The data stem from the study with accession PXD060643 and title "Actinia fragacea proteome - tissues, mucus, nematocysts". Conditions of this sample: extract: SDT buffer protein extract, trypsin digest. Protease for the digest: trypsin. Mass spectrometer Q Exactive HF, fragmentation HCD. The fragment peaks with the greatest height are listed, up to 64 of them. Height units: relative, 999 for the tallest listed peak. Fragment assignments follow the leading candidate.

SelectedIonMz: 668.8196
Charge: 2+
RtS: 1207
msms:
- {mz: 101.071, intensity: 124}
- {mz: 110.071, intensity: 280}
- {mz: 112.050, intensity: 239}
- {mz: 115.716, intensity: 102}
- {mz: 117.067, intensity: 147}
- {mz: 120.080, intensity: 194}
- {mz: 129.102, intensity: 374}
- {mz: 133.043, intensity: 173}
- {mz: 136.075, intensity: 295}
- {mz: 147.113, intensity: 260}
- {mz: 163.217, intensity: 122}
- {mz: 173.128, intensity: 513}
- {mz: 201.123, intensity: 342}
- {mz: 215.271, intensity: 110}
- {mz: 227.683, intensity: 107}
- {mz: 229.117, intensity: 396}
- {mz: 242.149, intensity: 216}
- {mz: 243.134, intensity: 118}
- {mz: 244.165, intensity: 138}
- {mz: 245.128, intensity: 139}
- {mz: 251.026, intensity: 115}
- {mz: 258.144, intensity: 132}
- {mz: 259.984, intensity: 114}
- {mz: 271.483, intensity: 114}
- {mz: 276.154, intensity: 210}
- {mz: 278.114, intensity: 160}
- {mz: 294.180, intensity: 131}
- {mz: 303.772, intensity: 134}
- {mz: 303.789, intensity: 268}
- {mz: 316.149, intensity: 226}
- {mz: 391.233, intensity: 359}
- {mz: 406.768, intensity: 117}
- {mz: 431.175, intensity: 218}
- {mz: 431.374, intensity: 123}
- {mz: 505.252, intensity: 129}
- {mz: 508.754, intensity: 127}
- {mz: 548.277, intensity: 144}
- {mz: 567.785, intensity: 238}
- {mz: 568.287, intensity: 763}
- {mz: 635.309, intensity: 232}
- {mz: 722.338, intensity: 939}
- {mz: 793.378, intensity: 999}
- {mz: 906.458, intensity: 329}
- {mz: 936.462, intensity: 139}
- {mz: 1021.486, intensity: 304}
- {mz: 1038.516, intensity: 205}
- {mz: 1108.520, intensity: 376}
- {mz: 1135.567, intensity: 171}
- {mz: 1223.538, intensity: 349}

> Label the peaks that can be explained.
548.277 y5
635.309 y6 +S
722.338 y7 +S
793.378 y8 +A
906.458 y9 +L
1021.486 y10 +D
1108.520 y11 +S
1223.538 y12 +D
229.117 b2 +ID
316.149 b3 +S
431.175 b4 +D
201.123 a2
101.071 immonium Q

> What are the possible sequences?
* IDSDLASSQASSR - firm, 99%

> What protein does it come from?
Neurabin-1 (LOC116288073, A0A6P8H5B3, Actinia tenebrosa), residues 1058 to 1070.

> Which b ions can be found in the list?
b2, b3 and b4.

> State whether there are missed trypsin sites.
Missed cleavages: none.

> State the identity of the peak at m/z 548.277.
Peak at m/z 548.277, assigned y5: the last 5 residues (QASSR), charge 1+.